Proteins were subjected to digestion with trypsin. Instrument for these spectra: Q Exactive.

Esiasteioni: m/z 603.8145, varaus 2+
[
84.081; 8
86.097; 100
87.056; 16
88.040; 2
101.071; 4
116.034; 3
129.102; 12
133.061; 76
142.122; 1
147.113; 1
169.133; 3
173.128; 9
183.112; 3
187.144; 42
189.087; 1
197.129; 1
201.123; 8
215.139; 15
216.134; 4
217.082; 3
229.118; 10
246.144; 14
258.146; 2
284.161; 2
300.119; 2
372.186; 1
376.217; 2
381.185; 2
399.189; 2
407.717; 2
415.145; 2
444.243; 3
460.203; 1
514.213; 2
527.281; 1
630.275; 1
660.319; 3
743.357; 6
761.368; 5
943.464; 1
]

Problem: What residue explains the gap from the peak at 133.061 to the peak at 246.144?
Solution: Subtraction gives 113.083, which matches the residue mass of leucine or isoleucine (L/I) (113.084).

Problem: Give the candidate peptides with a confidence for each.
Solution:
  ISKDTDTVTIN	firm

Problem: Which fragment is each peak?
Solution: 133.061: y1 | 246.144: y2 | 201.123: b2 | 444.243: b4 | 660.319: b6 | 761.368: b7 | 381.185: b7^2 | 116.034: y1-17 | 229.118: y2-17 | 183.112: b2-18 | 527.281: b5-18 | 743.357: b7-18 | 372.186: b7-18^2 | 943.464: b9-18 | 173.128: a2 | 187.144: internal TI-28 | 189.087: internal DT-28 | 197.129: internal TI-18 | 215.139: internal TI | 216.134: internal SK | 217.082: internal DT | 460.203: internal KDTD | 84.081: Imm-K-17 | 86.097: Imm-L/I | 87.056: Imm-N | 88.040: Imm-D

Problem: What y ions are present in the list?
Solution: y1 and y2.

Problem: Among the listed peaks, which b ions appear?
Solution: b2, b4, b6 and b7.

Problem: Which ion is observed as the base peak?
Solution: Identity of m/z 86.097: Imm-L/I - the immonium ion of leucine or isoleucine.